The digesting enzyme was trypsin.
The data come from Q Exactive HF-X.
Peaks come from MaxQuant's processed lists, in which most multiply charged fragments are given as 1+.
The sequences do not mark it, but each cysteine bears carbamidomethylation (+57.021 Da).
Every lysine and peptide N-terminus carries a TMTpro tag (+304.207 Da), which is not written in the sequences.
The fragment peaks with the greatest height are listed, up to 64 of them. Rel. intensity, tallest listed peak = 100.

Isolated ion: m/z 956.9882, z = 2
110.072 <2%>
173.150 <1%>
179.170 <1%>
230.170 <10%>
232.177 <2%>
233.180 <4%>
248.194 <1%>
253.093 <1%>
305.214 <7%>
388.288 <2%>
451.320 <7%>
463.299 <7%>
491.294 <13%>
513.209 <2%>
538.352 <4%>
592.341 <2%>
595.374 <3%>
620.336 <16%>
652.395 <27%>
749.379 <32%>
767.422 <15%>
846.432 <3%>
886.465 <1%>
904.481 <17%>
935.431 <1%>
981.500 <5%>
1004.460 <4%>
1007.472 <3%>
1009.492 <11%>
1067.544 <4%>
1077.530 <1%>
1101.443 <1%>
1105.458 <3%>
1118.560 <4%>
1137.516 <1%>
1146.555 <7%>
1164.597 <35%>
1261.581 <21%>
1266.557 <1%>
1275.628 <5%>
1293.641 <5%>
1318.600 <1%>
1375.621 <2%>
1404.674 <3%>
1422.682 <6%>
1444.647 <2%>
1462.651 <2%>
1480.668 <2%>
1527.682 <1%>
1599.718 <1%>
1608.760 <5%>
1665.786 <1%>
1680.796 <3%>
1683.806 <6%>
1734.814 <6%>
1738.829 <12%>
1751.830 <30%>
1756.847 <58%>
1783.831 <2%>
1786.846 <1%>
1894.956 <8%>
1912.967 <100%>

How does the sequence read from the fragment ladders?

Precursor m/z 956.9882 at 2+ works out to 1911.962 Da neutral mass.

Starting from water plus a proton (19.018), the y series reads from the C-terminus:
y1 451.320: +432.302 = K(+304.21)
y2 538.352: +87.032 = S
y3 595.374: +57.022 = G
y4 652.395: +57.021 = G
y5 767.422: +115.027 = D
y6 904.481: +137.059 = H
y7 1067.544: +163.063 = Y
y8 1164.597: +97.053 = P
y9 1293.641: +129.044 = E
y10 1422.682: +129.041 = E
Gap from the last y ion to MH+: 490.29 = W with the terminal +304.21

b ladder, starting at 1.007 for a proton, read from the N-terminus:
b1 491.294: +490.287 = W with the terminal +304.21
b2 620.336: +129.042 = E
b3 749.379: +129.043 = E
b4 846.432: +97.053 = P
b5 1009.492: +163.060 = Y
b6 1146.555: +137.063 = H
b7 1261.581: +115.026 = D
b8 1318.600: +57.019 = G
b9 1375.621: +57.021 = G
b10 1462.651: +87.030 = S
Remaining mass between the last b ion and MH+ - H2O: 432.31 = K(+304.21)

Peptide matched to the spectrum: WEEPYHDGGSK, computed mass 1911.961 Da.

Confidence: 0.99
Ion assignments: 110.072 = immonium H, 253.093 = int(HD), 305.214 = whole tag, 451.320 = y1, 463.299 = a1, 491.294 = b1, 513.209 = int(PYHD), 538.352 = y2, 592.341 = a2, 595.374 = y3, 620.336 = b2, 652.395 = y4, 749.379 = b3, 767.422 = y5, 846.432 = b4, 886.465 = y6-H2O, 904.481 = y6, 981.500 = a5, 1009.492 = b5, 1067.544 = y7, 1118.560 = a6, 1146.555 = b6, 1164.597 = y8, 1261.581 = b7, 1275.628 = y9-H2O, 1293.641 = y9, 1318.600 = b8, 1375.621 = b9, 1404.674 = y10-H2O, 1422.682 = y10, 1444.647 = b10-H2O, 1462.651 = b10, 1912.967 = parent